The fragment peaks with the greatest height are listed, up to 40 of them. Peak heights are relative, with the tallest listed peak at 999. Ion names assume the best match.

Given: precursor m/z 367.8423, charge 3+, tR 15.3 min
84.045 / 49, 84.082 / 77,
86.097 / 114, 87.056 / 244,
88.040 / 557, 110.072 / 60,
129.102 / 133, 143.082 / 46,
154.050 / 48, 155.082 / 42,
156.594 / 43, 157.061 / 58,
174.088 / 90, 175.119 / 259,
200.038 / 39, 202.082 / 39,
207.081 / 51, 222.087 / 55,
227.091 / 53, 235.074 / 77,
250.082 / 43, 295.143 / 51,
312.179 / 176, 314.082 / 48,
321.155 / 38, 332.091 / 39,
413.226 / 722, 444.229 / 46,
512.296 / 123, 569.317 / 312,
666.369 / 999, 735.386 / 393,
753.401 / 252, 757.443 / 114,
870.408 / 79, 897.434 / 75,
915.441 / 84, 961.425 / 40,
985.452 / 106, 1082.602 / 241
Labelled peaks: 175.119 y1 +R | 312.179 y2 +H | 156.594 y2(2+) | 413.226 y3 +T | 512.296 y4 +V | 569.317 y5 +G | 666.369 y6 +P | 753.401 y7 +S | 202.082 b2 +NS | 735.386 y7-18 | 332.091 b3-17 | 87.056 a1 | 174.088 a2 | 155.082 internal PG | 207.081 internal SM[+15.9949]-28 | 235.074 internal SM[+15.9949] | 110.072 imm. H
Peptide: NSM[+15.9949]SPGVTHR [0.99]
Formula: C43H72N16O16S
Precursor error: +1.6 ppm
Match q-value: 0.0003
Source protein: Myocyte-specific enhancer factor 2C (MEF2C, Q06413)
Protein's organism: Homo sapiens
Precursor neutral mass: 1100.505 Da

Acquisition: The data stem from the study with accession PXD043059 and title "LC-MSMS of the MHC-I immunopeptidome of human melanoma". The analysed material came from Homo sapiens. Sample details: extract: MHC class I immunoprecipitated peptides. Sample preparation did not include digestion with a protease. Source instrument: orbitrap.